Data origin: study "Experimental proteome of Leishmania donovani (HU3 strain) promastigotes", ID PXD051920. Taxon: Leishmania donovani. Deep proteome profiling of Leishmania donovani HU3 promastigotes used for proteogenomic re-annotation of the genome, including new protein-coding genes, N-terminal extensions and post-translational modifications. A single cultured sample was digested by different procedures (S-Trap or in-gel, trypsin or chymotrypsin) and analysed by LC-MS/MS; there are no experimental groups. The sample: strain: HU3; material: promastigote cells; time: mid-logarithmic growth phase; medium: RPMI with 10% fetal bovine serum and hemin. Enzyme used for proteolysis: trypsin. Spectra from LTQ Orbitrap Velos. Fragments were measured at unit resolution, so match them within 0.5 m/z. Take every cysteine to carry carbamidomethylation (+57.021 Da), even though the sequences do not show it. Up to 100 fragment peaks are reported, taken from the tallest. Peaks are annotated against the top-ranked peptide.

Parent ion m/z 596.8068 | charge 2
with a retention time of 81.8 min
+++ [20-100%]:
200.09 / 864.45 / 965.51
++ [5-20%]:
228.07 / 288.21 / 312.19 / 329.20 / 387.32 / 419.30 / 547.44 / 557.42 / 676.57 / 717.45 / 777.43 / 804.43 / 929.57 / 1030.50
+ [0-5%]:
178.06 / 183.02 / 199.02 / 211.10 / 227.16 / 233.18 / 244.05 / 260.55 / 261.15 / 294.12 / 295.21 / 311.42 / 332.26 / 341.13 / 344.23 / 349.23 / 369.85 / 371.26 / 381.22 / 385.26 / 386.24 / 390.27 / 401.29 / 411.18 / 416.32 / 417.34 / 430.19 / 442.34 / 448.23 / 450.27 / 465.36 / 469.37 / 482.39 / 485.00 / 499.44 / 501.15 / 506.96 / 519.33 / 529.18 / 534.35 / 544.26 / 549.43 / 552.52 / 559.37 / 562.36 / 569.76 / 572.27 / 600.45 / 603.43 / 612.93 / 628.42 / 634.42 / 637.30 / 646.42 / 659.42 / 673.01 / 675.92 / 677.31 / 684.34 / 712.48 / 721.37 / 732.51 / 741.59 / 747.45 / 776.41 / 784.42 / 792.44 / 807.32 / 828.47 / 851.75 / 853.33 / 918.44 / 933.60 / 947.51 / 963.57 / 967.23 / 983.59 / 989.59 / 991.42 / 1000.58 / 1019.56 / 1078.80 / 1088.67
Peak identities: 288.21 = y2 +LR | 419.30 = y3 +M | 547.44 = y4 +Q | 777.43 = y6 +TE | 864.45 = y7 +S | 965.51 = y8 +T | 228.07 = b2 +NI | 329.20 = b3 +T | 947.51 = y8-H2O | 211.10 = b2-NH3 | 312.19 = b3-NH3 | 1000.58 = b9-H2O | 200.09 = a2
Ranking:
  NITSTEQMLR (99%)
Theoretical neutral mass: 1191.5918 Da; Precursor mass error: +6.1 ppm; Share of listed intensity explained: 53%; Backbone bonds with an ion: 6 of 9; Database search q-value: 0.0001; Order not fixed by the main ion series: N1-I2, T5-E6, L9-R10